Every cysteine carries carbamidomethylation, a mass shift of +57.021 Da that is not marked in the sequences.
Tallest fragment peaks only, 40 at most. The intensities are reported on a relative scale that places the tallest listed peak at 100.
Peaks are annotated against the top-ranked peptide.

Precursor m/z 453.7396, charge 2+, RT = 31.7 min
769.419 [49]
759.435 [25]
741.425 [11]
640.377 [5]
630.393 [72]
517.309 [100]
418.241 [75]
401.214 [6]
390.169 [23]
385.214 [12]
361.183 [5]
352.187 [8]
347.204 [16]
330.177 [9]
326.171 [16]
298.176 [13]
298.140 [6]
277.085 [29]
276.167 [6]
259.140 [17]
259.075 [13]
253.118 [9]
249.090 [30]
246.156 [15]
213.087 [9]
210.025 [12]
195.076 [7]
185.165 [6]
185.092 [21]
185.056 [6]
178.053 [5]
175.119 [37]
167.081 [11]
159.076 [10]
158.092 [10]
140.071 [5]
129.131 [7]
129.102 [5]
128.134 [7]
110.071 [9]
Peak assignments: {"175.119": "y1", "276.167": "y2", "347.204": "y3", "418.241": "y4", "517.309": "y5", "630.393": "y6", "759.435": "y7", "277.085": "b2", "390.169": "b3", "158.092": "y1-NH3", "259.140": "y2-NH3", "330.177": "y3-NH3", "401.214": "y4-NH3", "741.425": "y7-H2O", "213.087": "b2-CH4SO", "259.075": "b2-H2O", "326.171": "b3-CH4SO", "249.090": "a2"}
Best hit: M[Oxidation]ELVAATR
Match probability: 0.99
Runners-up: -
Calculated monoisotopic mass: 905.4641 Da; Mass error: +0.7 ppm; Share of listed intensity explained: 68%; Bond coverage: 7 of 7; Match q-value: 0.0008; Protein match: Protein tweety homolog 1 (Ttyh1, Q9D3A9); Neutral mass: 905.465 Da; Order not shown by the fragments: none

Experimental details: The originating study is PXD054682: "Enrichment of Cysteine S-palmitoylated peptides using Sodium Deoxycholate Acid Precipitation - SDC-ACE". The study covers Acyrthosiphon pisum and Mus musculus. Recorded for this sample: material: tissue membrane protein fraction (pooled TMT mix of six tissues); tmt channels: kidney, heart, brain, liver, brown adipose tissue, white adipose tissue (2 replicates each), tissue mixture; extract: SDC-ACE enriched de-palmitoylated peptides; method: TMTpro labelling, high pH RP fractionation, Orbitrap Exploris 480, HCD; fraction: high pH fraction 03. For digestion, trypsin was used. Precursors were fragmented using HCD.